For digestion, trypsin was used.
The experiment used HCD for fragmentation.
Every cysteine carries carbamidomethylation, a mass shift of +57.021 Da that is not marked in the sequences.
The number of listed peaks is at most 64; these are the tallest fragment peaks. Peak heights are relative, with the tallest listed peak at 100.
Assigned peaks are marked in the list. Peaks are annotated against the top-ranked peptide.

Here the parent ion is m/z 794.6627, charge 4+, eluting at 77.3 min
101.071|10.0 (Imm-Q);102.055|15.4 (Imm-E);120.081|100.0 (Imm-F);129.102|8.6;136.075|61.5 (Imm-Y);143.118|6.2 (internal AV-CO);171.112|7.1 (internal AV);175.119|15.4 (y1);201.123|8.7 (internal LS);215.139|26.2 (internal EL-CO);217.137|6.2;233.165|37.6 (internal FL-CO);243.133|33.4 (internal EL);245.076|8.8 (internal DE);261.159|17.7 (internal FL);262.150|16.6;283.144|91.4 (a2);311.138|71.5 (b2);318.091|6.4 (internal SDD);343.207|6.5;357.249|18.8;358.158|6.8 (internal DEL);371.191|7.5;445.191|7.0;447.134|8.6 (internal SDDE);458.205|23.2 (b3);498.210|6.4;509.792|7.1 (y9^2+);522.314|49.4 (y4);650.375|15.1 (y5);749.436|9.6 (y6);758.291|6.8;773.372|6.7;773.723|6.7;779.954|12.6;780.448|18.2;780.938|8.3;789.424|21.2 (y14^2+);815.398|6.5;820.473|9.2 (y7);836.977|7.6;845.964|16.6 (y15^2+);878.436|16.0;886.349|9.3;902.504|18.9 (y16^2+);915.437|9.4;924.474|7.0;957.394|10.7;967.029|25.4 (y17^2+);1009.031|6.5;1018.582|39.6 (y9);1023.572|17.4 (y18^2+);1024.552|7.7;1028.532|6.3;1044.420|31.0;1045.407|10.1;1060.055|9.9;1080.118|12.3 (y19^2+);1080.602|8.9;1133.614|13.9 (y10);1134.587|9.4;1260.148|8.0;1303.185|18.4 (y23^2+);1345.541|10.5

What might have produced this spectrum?
FYFLSDDELLEILSQTKDPTAVQPHLR
Chance of being right: 0.99
Could also be: none close

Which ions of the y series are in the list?
y1, y4, y5, y6, y7, y9, y10, y14, y15, y16, y17, y18, y19 and y23.